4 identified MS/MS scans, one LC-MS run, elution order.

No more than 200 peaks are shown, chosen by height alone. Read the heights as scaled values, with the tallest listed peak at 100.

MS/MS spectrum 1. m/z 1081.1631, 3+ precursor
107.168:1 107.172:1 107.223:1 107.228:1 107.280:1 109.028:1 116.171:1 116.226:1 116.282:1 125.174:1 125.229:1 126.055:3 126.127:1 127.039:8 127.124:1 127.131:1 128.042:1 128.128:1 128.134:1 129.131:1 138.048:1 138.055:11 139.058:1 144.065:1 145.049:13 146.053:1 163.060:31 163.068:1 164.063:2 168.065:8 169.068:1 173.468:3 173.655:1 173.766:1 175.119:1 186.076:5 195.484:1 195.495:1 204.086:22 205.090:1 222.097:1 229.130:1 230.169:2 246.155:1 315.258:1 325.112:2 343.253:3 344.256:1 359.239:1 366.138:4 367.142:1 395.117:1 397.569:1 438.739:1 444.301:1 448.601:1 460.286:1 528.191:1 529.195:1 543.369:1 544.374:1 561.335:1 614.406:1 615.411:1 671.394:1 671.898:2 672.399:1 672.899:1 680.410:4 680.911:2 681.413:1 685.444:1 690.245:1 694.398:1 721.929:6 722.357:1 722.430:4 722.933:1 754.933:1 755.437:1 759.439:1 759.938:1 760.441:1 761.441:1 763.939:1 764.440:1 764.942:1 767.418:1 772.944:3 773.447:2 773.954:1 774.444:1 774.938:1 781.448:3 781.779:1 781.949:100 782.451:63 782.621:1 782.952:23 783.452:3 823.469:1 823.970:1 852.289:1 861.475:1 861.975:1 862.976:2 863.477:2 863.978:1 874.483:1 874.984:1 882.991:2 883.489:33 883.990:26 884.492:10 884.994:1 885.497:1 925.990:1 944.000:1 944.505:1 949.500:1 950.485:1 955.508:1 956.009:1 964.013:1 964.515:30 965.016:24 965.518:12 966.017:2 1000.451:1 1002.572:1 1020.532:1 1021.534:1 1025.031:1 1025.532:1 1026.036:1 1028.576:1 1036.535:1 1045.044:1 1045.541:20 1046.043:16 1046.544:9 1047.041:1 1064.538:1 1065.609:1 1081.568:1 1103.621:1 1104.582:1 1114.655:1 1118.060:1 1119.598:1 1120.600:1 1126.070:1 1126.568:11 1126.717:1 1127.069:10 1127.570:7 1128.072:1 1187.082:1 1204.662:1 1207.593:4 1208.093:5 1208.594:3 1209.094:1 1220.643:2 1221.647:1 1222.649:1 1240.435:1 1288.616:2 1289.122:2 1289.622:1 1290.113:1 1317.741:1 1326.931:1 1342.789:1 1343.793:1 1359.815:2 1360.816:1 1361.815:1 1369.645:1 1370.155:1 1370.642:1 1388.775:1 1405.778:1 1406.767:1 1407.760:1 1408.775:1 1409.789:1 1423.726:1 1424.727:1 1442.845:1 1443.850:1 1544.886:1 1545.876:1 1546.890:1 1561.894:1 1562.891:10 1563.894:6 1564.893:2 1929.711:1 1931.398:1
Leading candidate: [TMT6plex]-ITVAANTTIAR with an N-glycan of about 1882 Da, composition not settled
Confidence in the match: highly likely
Fragment annotation: reporter at 126.127, reporter at 127.124, reporter at 127.131, reporter at 128.128, reporter at 128.134, reporter at 129.131, ox HexNAc fragment at 138.055, ox HexNAc fragment M+1 at 139.058, ox HexNAc-2H2O at 168.065, ox HexNAc-2H2O M+1 at 169.068, ox HexNAc-H2O at 186.076, ox HexNAc at 204.086, ox HexNAc M+1 at 205.090, tag ion at 230.169, a1 at 315.258, b1 at 343.253, b1 M+1 at 344.256, ox HexHexNAc at 366.138, ox HexHexNAc M+1 at 367.142, b2 at 444.301, ox Hex2HexNAc at 528.191, ox Hex2HexNAc M+1 at 529.195, b3 at 543.369, b3 M+1 at 544.374, b4 at 614.406, b4 M+1 at 615.411, Y0++ at 680.410, Y0++ M+1 at 680.911, Y0++ M+2 at 681.413, Y1++ at 781.949, Y1++ M+1 at 782.451, Y1++ M+2 at 782.952, Y1++ M+3 at 783.452, Y2++ at 883.489, Y2++ M+1 at 883.990, Y2++ M+2 at 884.492, Y2++ M+3 at 884.994, Y3++ at 964.515, Y3++ M+1 at 965.016, Y3++ M+2 at 965.518, Y3++ M+3 at 966.017, Y4++ at 1045.541, Y4++ M+1 at 1046.043, Y4++ M+2 at 1046.544, Y4++ M+3 at 1047.041, Y5++ at 1126.568, Y5++ M+1 at 1127.069, Y5++ M+2 at 1127.570, Y5++ M+3 at 1128.072, Y0 at 1359.815, Y0 M+1 at 1360.816, Y0 M+2 at 1361.815, Y1 at 1562.891, Y1 M+1 at 1563.894, Y1 M+2 at 1564.893

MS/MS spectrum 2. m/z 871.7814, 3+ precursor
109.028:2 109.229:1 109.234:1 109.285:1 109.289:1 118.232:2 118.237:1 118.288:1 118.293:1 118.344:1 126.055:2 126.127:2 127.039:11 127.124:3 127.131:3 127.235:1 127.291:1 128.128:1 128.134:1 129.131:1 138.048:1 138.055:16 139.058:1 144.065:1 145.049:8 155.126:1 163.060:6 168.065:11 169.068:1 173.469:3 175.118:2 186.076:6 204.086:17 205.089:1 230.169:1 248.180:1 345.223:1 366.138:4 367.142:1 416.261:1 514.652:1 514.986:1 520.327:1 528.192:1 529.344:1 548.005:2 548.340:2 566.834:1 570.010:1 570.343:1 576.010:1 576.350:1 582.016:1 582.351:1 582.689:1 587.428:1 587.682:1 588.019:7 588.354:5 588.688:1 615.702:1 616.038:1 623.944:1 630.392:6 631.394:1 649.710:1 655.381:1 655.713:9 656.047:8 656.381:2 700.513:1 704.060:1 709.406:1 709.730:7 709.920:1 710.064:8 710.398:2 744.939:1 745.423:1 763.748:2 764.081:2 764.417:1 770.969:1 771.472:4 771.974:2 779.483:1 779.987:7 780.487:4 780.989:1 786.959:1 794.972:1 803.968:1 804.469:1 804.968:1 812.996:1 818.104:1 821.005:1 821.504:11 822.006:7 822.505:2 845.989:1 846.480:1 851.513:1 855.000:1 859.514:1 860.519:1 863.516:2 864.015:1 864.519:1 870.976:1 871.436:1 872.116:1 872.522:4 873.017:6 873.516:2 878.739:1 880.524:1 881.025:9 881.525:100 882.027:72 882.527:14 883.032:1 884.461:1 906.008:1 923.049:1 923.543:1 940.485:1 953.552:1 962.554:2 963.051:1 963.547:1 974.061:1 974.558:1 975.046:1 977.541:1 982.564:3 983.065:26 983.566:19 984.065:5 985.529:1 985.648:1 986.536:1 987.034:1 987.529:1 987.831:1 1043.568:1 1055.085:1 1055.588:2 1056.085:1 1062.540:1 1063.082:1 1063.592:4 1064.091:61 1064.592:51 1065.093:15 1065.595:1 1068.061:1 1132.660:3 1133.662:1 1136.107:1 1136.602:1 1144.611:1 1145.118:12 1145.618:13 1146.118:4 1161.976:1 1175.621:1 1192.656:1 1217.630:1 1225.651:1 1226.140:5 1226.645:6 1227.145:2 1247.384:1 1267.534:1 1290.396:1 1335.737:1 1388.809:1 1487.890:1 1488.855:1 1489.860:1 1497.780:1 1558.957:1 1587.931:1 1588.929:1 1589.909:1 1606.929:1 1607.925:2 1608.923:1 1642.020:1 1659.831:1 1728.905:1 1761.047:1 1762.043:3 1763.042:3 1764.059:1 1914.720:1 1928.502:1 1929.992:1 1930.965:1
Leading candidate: [TMT6plex]-K[TMT6plex]LN[Glycan:HexNAc2Hex4]DTLAAVR
Confidence in the match: highly likely
Fragment annotation: reporter at 126.127, reporter at 127.124, reporter at 127.131, reporter at 128.128, reporter at 128.134, reporter at 129.131, ox HexNAc fragment at 138.055, ox HexNAc fragment M+1 at 139.058, ox HexNAc-2H2O at 168.065, ox HexNAc-2H2O M+1 at 169.068, y1 at 175.118, ox HexNAc-H2O at 186.076, ox HexNAc at 204.086, ox HexNAc M+1 at 205.089, tag ion at 230.169, ox HexHexNAc at 366.138, ox HexHexNAc M+1 at 367.142, Y0+++ at 520.327, Y1+++ at 588.019, Y1+++ M+1 at 588.354, Y1+++ M+2 at 588.688, y6 at 630.392, y6 M+1 at 631.394, Y2+++ at 655.713, Y2+++ M+1 at 656.047, Y2+++ M+2 at 656.381, Y3+++ at 709.730, Y3+++ M+1 at 710.064, Y3+++ M+2 at 710.398, Y4+++ at 763.748, Y4+++ M+1 at 764.081, Y4+++ M+2 at 764.417, Y0++ at 779.987, Y0++ M+1 at 780.487, Y0++ M+2 at 780.989, Y1++ at 881.525, Y1++ M+1 at 882.027, Y1++ M+2 at 882.527, Y1++ M+3 at 883.032, Y2++ at 983.065, Y2++ M+1 at 983.566, Y2++ M+2 at 984.065, Y3++ at 1064.091, Y3++ M+1 at 1064.592, Y3++ M+2 at 1065.093, Y3++ M+3 at 1065.595, Y4++ at 1145.118, Y4++ M+1 at 1145.618, Y4++ M+2 at 1146.118, Y5++ at 1226.140, Y5++ M+1 at 1226.645, Y5++ M+2 at 1227.145, Y1 at 1762.043, Y1 M+1 at 1763.042, Y1 M+2 at 1764.059

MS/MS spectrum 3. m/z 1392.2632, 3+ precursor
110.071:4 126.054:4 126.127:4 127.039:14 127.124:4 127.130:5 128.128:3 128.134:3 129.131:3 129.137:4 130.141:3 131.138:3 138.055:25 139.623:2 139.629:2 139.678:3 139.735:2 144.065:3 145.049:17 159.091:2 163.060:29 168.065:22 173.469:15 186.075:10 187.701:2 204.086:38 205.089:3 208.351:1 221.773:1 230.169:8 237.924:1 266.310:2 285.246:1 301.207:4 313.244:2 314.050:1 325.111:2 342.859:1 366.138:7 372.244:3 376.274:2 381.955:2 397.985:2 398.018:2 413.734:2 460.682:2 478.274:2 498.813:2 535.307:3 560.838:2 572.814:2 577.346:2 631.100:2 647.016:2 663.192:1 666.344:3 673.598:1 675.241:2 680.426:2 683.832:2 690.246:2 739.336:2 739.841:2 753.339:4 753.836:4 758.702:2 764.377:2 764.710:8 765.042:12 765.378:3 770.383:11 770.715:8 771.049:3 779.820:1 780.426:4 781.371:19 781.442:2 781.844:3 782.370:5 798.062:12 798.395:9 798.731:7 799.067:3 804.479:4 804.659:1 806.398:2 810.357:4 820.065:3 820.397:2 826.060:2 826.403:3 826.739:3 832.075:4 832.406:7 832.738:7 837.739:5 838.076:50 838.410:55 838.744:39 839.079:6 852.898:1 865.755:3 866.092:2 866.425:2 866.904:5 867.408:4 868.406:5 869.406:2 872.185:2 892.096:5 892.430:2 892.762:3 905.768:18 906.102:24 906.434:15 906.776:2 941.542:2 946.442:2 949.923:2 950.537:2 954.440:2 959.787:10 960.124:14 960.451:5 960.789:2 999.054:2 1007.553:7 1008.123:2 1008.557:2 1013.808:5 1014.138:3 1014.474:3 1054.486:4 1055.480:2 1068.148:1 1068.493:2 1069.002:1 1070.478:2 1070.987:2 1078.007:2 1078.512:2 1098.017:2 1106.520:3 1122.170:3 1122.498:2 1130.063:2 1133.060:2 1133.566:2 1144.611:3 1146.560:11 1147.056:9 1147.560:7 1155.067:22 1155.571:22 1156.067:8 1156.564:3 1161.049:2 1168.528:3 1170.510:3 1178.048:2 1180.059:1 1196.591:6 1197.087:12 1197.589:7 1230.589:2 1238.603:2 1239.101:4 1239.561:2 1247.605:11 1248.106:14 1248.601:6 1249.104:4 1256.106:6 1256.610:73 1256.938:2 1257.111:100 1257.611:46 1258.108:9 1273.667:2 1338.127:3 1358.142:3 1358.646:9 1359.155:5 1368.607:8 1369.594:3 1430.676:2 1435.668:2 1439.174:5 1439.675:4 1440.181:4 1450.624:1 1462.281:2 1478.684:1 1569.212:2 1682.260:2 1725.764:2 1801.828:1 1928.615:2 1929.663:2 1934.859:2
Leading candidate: [TMT6plex]-AAYMDSWNAEHGGISN[Glycan:HexNAc2Hex9]K[TMT6plex] picked at isotope +1
Confidence in the match: highly likely
Fragment annotation: imm. H at 110.071, reporter at 126.127, reporter at 127.124, reporter at 127.130, reporter at 128.128, reporter at 128.134, reporter at 129.131, reporter at 129.137, reporter at 130.141, reporter at 131.138, ox HexNAc fragment at 138.055, ox HexNAc fragment at 144.065, ox HexNAc-2H2O at 168.065, ox HexNAc-H2O at 186.075, ox HexNAc at 204.086, ox HexNAc M+1 at 205.089, tag ion at 230.169, b1 at 301.207, ox HexHexNAc at 366.138, b2 at 372.244, y1 at 376.274, b3 at 535.307, y3 at 577.346, b4 at 666.344, b11++ at 753.339, b11++ M+1 at 753.836, Y0+++ at 770.383, Y0+++ M+1 at 770.715, Y0+++ M+2 at 771.049, b5 at 781.371, b12++ at 781.844, b5 M+1 at 782.370, y6 at 804.479, b13++ at 810.357, Y1+++ at 838.076, Y1+++ M+1 at 838.410, Y1+++ M+2 at 838.744, Y1+++ M+3 at 839.079, b14++ at 866.904, b14++ M+1 at 867.408, b6 at 868.406, b6 M+1 at 869.406, Y2+++ at 905.768, Y2+++ M+1 at 906.102, Y2+++ M+2 at 906.434, Y2+++ M+3 at 906.776, y7 at 941.542, Y3+++ at 959.787, Y3+++ M+1 at 960.124, Y3+++ M+2 at 960.451, Y3+++ M+3 at 960.789, Y4+++ at 1013.808, Y4+++ M+1 at 1014.138, Y4+++ M+2 at 1014.474, b7 at 1054.486, b7 M+1 at 1055.480, Y0++ at 1155.067, Y0++ M+1 at 1155.571, Y0++ M+2 at 1156.067, Y0++ M+3 at 1156.564, b8 at 1168.528, b9 at 1239.561, Y1++ at 1256.610, Y1++ M+1 at 1257.111, Y1++ M+2 at 1257.611, Y1++ M+3 at 1258.108, Y2++ at 1358.142, Y2++ M+1 at 1358.646, Y2++ M+2 at 1359.155, b10 at 1368.607, Y3++ at 1439.174, Y3++ M+1 at 1439.675, Y3++ M+2 at 1440.181

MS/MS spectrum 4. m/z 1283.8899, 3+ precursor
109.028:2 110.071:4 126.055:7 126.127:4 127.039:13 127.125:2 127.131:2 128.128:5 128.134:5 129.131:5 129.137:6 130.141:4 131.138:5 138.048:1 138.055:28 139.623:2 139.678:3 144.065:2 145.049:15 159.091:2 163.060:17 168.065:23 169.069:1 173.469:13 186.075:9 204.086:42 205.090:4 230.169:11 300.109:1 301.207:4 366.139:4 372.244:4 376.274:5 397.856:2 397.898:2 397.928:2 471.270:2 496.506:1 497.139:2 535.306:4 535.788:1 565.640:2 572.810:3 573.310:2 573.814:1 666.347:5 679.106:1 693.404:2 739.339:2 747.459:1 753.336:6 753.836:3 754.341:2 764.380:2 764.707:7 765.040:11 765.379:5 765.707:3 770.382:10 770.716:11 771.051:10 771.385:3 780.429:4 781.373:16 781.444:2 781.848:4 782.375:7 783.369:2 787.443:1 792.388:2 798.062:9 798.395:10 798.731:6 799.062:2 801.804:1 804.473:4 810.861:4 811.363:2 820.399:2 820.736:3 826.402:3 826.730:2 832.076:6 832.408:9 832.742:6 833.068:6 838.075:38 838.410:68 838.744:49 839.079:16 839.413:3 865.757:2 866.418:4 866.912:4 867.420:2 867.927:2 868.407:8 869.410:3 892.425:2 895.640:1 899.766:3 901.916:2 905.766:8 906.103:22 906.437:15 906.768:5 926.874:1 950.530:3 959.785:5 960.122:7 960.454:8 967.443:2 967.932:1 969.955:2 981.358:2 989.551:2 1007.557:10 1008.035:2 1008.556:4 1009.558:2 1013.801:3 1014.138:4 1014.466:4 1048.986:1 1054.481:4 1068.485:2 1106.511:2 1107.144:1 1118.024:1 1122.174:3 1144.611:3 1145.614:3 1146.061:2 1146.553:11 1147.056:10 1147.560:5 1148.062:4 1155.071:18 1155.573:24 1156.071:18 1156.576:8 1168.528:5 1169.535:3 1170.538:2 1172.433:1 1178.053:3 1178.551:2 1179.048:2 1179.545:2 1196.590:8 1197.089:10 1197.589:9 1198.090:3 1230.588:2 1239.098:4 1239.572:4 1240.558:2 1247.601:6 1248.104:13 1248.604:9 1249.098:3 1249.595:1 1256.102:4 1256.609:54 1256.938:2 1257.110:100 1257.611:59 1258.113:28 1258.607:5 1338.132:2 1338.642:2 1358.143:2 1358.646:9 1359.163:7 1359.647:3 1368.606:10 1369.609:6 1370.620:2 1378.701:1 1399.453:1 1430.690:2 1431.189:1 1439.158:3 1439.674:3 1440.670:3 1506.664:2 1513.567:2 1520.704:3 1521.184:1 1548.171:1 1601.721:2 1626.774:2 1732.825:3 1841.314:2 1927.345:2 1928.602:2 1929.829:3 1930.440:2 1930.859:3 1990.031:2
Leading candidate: [TMT6plex]-AAYMDSWNAEHGGISN[Glycan:HexNAc2Hex7]K[TMT6plex]
Confidence in the match: highly likely
Fragment annotation: imm. H at 110.071, reporter at 126.127, reporter at 127.125, reporter at 127.131, reporter at 128.128, reporter at 128.134, reporter at 129.131, reporter at 129.137, reporter at 130.141, reporter at 131.138, ox HexNAc fragment at 138.055, ox HexNAc fragment at 144.065, imm. W at 159.091, ox HexNAc-2H2O at 168.065, ox HexNAc-2H2O M+1 at 169.069, ox HexNAc-H2O at 186.075, ox HexNAc at 204.086, ox HexNAc M+1 at 205.090, tag ion at 230.169, b1 at 301.207, ox HexHexNAc at 366.139, b2 at 372.244, y1 at 376.274, y7++ at 471.270, b3 at 535.306, b4 at 666.347, b11++ at 753.336, b11++ M+1 at 753.836, b11++ M+2 at 754.341, Y0+++ at 770.382, Y0+++ M+1 at 770.716, Y0+++ M+2 at 771.051, Y0+++ M+3 at 771.385, b5 at 781.373, b12++ at 781.848, b5 M+1 at 782.375, y6 at 804.473, Y1+++ at 838.075, Y1+++ M+1 at 838.410, Y1+++ M+2 at 838.744, Y1+++ M+3 at 839.079, b6 at 868.407, b6 M+1 at 869.410, Y2+++ at 905.766, Y2+++ M+1 at 906.103, Y2+++ M+2 at 906.437, Y2+++ M+3 at 906.768, Y3+++ at 959.785, Y3+++ M+1 at 960.122, Y3+++ M+2 at 960.454, b16++ at 967.443, Y4+++ at 1013.801, Y4+++ M+1 at 1014.138, Y4+++ M+2 at 1014.466, b7 at 1054.481, Y0++ at 1155.071, Y0++ M+1 at 1155.573, Y0++ M+2 at 1156.071, Y0++ M+3 at 1156.576, b8 at 1168.528, b8 M+1 at 1169.535, b8 M+2 at 1170.538, b9 at 1239.572, Y1++ at 1256.609, Y1++ M+1 at 1257.110, Y1++ M+2 at 1257.611, Y1++ M+3 at 1258.113, Y2++ at 1358.143, b10 at 1368.606, b10 M+1 at 1369.609, b10 M+2 at 1370.620

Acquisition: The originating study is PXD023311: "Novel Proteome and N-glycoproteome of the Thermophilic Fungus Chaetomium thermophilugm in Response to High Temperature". organism=Thermochaetoides thermophila. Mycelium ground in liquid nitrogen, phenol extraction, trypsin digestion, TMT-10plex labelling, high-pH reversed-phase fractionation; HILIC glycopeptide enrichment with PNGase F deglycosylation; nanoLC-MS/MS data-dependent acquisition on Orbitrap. Conditions of this sample: strain: CGMCC 3.17990; material: mycelium; medium: CCM medium; time: 3 days growth; temperature: 30, 50 and 55 °C mixed in one TMT set; fraction: 18. Proteins were cut into peptides with trypsin. Precursors were fragmented using HCD; instrument: Q Exactive Plus.